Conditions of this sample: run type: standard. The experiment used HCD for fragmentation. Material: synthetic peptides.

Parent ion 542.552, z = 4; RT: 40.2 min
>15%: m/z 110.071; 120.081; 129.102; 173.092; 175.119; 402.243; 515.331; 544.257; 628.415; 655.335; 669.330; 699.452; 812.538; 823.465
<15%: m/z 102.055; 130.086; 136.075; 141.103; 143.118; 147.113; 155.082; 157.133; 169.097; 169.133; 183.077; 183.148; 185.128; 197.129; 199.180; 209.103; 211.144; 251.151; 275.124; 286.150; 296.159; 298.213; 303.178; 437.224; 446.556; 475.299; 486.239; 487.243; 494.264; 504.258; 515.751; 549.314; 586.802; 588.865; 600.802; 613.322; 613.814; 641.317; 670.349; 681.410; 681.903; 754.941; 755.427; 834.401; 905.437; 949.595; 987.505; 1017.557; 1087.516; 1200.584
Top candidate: EALAHHFGQGGLHLALLVQR
Probability: 99%
Mods: none | Calculated monoisotopic mass: 2166.1810 Da | Intensity explained: 72% | Backbone bonds with an ion: 12 of 19 | Order taken from the database: E1-H5, G8-Q9, G10-L12
Fragment matches:
* 102.055 = a1
* 110.071 = Imm-H
* 120.081 = Imm-F
* 157.133 = int AL-28
* 173.092 = a2
* 175.119 = y1
* 183.077 = b2-18
* 185.128 = int AL
* 209.103 = int AH
* 251.151 = int LH
* 275.124 = int HH
* 286.150 = y2-17
* 296.159 = b3-18
* 298.213 = int LAL
* 303.178 = y2
* 402.243 = y3
* 475.299 = y8(2+)
* 504.258 = b5-18
* 515.331 = y4
* 515.751 = b10-18(2+)
* 544.257 = b11-18(2+)
* 549.314 = y15(3+)
* 588.865 = y11(2+)
* 600.802 = b12-18(2+)
* 628.415 = y5
* 641.317 = b6-18
* 669.330 = b13-18(2+)
* 681.410 = y13(2+)
* 699.452 = y6
* 754.941 = y14(2+)
* 812.538 = y7
* 823.465 = y15(2+)
* 949.595 = y8
* 1087.516 = b11-18
* 1200.584 = b12-18